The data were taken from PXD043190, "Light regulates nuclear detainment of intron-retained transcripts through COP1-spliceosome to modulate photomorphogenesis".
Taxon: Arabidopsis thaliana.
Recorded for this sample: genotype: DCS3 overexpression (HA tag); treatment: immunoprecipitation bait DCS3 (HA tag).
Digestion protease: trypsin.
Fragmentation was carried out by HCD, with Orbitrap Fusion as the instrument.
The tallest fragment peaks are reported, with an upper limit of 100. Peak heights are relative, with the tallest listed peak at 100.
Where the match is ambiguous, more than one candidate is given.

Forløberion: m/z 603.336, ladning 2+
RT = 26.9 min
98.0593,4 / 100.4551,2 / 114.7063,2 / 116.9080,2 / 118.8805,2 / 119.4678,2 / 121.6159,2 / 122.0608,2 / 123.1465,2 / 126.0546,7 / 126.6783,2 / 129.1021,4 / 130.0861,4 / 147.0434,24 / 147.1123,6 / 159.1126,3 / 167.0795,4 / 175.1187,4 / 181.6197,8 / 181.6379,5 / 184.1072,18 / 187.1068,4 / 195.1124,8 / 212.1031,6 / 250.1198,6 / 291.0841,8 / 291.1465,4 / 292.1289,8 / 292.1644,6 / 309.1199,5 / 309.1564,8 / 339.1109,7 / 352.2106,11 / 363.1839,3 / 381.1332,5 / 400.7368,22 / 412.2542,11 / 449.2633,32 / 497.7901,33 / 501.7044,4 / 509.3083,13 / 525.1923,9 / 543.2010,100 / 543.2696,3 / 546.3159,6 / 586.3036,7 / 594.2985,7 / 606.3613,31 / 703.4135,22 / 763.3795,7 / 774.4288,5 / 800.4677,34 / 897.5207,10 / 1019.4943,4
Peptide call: NPPPPPPPPPAK
Conf.: near certain
Modifications: none | Chemical formula: C58H88N14O14 | Intensity explained: 53% | Cleavages seen: 9 of 11 | Precursor neutral mass: 1204.657 Da | Stretches of unproven order: P9-A11
Fragment annotation: 800.4677 [y8] | 497.7901 [y10++] | 449.2633 [y9++] | 606.3613 [y6] | 703.4135 [y7] | 400.7368 [y8++] | 184.1072 [a2] | 509.3083 [y5] | 352.2106 [y7++] | 412.2542 [y4] | 897.5207 [y9] | 195.1124 [int. PP] | 309.1564 [b3] | 292.1289 [b3-NH3] | 147.1123 [y1] | 546.3159 [y11++] | 212.1031 [b2] | 292.1644 [int. PPP] | 129.1021 [y1-H2O] | 291.1465 [b3-H2O] | 130.0861 [y1-NH3]